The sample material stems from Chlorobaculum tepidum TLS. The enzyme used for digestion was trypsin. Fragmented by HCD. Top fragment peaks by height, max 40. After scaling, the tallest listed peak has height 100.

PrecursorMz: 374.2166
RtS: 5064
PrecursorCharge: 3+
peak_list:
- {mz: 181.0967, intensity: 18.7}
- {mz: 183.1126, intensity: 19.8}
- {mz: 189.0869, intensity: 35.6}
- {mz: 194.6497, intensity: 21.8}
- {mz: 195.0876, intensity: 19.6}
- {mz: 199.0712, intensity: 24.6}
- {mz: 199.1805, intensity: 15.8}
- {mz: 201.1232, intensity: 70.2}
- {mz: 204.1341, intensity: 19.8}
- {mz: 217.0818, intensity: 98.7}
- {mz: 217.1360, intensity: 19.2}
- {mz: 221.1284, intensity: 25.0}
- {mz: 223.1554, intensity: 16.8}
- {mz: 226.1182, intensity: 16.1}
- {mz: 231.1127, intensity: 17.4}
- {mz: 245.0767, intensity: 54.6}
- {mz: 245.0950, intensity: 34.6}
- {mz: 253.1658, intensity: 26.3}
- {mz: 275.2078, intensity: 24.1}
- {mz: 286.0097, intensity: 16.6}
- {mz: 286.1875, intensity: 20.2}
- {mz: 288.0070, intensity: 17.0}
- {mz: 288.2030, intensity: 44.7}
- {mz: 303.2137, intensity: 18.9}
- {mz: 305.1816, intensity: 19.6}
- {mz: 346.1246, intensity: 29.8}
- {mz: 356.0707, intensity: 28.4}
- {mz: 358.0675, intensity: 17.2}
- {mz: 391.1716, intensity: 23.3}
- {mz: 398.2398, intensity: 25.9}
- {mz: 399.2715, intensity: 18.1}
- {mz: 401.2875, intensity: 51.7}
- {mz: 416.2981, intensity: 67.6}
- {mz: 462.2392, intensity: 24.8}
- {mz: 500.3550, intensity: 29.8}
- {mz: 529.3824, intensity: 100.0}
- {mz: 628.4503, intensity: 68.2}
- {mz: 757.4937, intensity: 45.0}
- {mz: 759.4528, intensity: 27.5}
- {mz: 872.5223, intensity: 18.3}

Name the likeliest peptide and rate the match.
FTDEVLLRK
Certainty: 0.99

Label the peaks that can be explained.
303.2137 [y2], 416.2981 [y3], 529.3824 [y4], 628.4503 [y5], 757.4937 [y6], 872.5223 [y7], 286.1875 [y2-NH3], 399.2715 [y3-NH3], 231.1127 [b2-H2O], 221.1284 [a2], 346.1246 [internal-TDE]